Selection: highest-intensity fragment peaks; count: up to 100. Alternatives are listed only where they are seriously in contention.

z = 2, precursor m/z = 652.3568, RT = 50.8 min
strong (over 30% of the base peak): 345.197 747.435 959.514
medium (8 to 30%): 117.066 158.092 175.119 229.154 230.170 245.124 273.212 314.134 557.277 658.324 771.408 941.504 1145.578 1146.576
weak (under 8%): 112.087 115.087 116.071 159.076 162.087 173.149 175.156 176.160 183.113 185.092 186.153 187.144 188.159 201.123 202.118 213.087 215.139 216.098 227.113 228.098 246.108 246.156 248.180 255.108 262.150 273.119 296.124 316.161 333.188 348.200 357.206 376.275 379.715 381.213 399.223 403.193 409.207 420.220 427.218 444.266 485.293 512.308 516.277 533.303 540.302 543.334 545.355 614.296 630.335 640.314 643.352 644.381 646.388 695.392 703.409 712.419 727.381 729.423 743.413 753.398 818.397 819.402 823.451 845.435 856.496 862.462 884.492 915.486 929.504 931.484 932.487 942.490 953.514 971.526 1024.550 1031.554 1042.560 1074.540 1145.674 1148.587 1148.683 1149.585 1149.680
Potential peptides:
- (+229.16)-DPDTIISASR [99%]
Modifications: a TMT 6/10/11-plex tag on the N-terminus | Precursor mass error: +0.6 ppm | Protein match: Small ribosomal subunit protein RACK1 (Rack1, O18640) | Residues: 27-36 | Neutral mass: 1302.699 Da
Peak annotations: {"112.087": "immonium R-NH3", "158.092": "y1-NH3", "159.076": "int SA", "175.119": "y1", "183.113": "int IS-H2O", "185.092": "int PD-CO", "187.144": "int TI-CO", "201.123": "int IS", "213.087": "int PD", "215.139": "int TI", "228.098": "int SAS-H2O", "230.170": "tag ion", "245.124": "y2-NH3", "246.108": "int SAS", "262.150": "y2", "296.124": "int PDT-H2O", "314.134": "int PDT", "316.161": "y3-NH3", "333.188": "y3", "345.197": "b1", "403.193": "y4-NH3", "420.220": "y4", "427.218": "int PDTI", "516.277": "y5-NH3", "533.303": "y5", "540.302": "int PDTII", "557.277": "b3", "640.314": "b4-H2O", "643.352": "p-H2O 2+", "646.388": "y6", "658.324": "b4", "729.423": "y7-H2O", "743.413": "a5", "747.435": "y7", "753.398": "b5-H2O", "771.408": "b5", "845.435": "y8-NH3", "856.496": "a6", "862.462": "y8", "884.492": "b6", "941.504": "y9-H2O", "942.490": "y9-NH3", "953.514": "b7-H2O", "959.514": "y9", "971.526": "b7", "1024.550": "b8-H2O", "1042.560": "b8"}

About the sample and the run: Species sampled: Drosophila melanogaster. Recorded for this sample: material: embryos; time: 18-24 h after egg laying; extract: anti-HA immunoprecipitation; mixed conditions: BRWD3-HA IP and Oregon-R control IP, 3 replicates each. Digestion enzyme: trypsin. Note that the data were acquired on Orbitrap Fusion with HCD fragmentation.